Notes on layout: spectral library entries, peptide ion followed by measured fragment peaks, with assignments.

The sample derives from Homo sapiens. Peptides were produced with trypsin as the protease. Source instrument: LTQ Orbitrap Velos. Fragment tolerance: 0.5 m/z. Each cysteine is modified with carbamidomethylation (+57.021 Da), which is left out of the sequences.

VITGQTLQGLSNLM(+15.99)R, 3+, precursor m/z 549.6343
322.23:123(y2) 334.27:157
335.28:124 348.26:156(b7-H2O^2)
363.23:167 375.31:112(y6^2)
376.20:150 377.21:371
378.24:117 403.46:128
435.24:117(y3) 436.23:130
450.37:120 459.00:155
467.85:430(y8^2) 485.32:335
486.29:184 487.27:125
491.31:117 496.30:150
497.42:173(b10-H2O^2) 499.35:108(b5)
503.29:120 504.25:108
505.26:172 506.33:291(b10^2)
513.32:340 514.27:490
515.29:304 519.11:110
600.30:129(b6) 636.31:551(y5)
637.30:121(y5 iso1) 663.54:196(b13^2)
695.23:108 709.05:414
713.44:115(b7) 718.03:1000(y13^2)
806.45:221(y7) 898.43:203(b9)
Posterior probability: 0.99